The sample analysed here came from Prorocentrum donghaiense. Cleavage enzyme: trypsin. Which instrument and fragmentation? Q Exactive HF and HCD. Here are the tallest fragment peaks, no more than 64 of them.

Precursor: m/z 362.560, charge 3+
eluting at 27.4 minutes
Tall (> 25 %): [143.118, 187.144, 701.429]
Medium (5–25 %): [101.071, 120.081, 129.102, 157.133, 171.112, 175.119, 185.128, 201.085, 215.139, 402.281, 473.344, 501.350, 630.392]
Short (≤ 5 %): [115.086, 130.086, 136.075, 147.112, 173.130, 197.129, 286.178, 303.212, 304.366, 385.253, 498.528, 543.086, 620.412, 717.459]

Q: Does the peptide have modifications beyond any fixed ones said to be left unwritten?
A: None to report.

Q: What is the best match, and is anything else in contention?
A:
1. AVTLAEVVKR (high, 99%)

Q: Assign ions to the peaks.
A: 175.119 -> y1; 303.212 -> y2; 402.281 -> y3; 501.350 -> y4; 630.392 -> y5; 701.429 -> y6; 171.112 -> b2; 385.253 -> y3-NH3; 143.118 -> a2; 157.133 -> internal LA-CO; 185.128 -> internal LA; 187.144 -> internal TL-CO; 197.129 -> internal TL-H2O; 201.085 -> internal AE; 215.139 -> internal TL

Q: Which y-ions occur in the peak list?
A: y1, y2, y3, y4, y5 and y6.

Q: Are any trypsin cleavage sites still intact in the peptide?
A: 1 left uncut: after K9.